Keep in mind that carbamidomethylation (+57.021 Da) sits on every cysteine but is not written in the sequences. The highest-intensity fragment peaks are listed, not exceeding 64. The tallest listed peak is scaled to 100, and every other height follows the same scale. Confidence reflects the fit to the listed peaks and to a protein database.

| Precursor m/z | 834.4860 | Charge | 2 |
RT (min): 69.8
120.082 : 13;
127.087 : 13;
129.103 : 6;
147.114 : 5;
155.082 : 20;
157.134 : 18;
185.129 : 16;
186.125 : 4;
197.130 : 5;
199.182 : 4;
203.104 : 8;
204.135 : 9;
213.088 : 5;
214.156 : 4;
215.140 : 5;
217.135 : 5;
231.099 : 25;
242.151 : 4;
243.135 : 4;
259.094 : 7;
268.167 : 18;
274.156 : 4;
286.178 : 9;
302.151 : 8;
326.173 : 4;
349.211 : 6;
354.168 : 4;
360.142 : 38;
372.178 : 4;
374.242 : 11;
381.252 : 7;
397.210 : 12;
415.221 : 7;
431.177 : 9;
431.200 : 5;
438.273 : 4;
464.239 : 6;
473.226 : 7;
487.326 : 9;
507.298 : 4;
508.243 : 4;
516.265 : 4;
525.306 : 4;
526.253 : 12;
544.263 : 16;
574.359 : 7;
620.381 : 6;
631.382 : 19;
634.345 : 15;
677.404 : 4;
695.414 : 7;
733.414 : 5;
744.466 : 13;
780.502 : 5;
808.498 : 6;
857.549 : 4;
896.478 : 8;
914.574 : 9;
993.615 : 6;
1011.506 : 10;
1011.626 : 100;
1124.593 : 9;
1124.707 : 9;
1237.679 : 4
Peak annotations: 147.114 is y(1), 204.135 is y(2), 374.242 is y(4), 487.326 is y(5), 574.359 is y(6), 631.382 is y(7), 744.466 is y(8), 857.549 is y(9), 914.574 is y(10), 1011.626 is y(11), 1124.707 is y(12), 185.129 is b(2), 286.178 is b(3), 415.221 is b(4), 544.263 is b(5), 129.103 is y(1)-H2O, 186.125 is y(2)-H2O, 993.615 is y(11)-H2O, 733.414 is y(15)-H2O²⁺, 268.167 is b(3)-H2O, 397.210 is b(4)-H2O, 526.253 is b(5)-H2O, 157.134 is a(2), 197.130 is IT-H2O internal, 203.104 is TQ(+0.98)-CO internal, 213.088 is TQ(+0.98)-H2O internal, 215.140 is IT internal, 231.099 is TQ(+0.98) internal, 243.135 is EL internal, 259.094 is Q(+0.98)E internal, 354.168 is Q(+0.98)EL-H2O internal, 360.142 is TQ(+0.98)E internal, 372.178 is Q(+0.98)EL internal, 381.252 is LPGL internal, 438.273 is PGLLG internal, 473.226 is ITQ(+0.98)E internal, 525.306 is PGLLGS internal
Hits:
1) AITQ(+0.98)ELPGLLGSLGLGK (confidence 99%)
Mods: deamidation on Q4 | Elemental formula: C75H130N18O24 | Mass error: +4.1 ppm | Source protein: Sarcalumenin (SRL, Q86TD4) | Organism: Homo sapiens | Measured neutral mass: 1666.957 Da | Order taken from the database: A1-I2, G14-L15
Apparently also in the isolation window: GPFELLDYVGLDTTK, charge 2, m/z 834.43; its peaks: 155.082 is b(2), 302.151 is b(3), 349.211 is y(3), 464.239 is y(4), 634.345 is y(6), 896.478 is y(8), 1011.506 is y(9), 1124.593 is y(10), 1237.679 is y(11)

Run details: Derived from Homo sapiens. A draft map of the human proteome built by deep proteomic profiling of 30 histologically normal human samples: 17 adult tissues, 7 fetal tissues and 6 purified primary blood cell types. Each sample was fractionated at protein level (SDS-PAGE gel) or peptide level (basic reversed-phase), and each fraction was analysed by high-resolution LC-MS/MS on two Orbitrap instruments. Sample details: clinical group: histologically normal; time: adult; material: heart; extract: basic reversed-phase peptide fractionation; method: basic reversed-phase fractionation, LTQ Orbitrap Velos; fraction: 17. Digestion enzyme: trypsin. Fragmentation mode: HCD.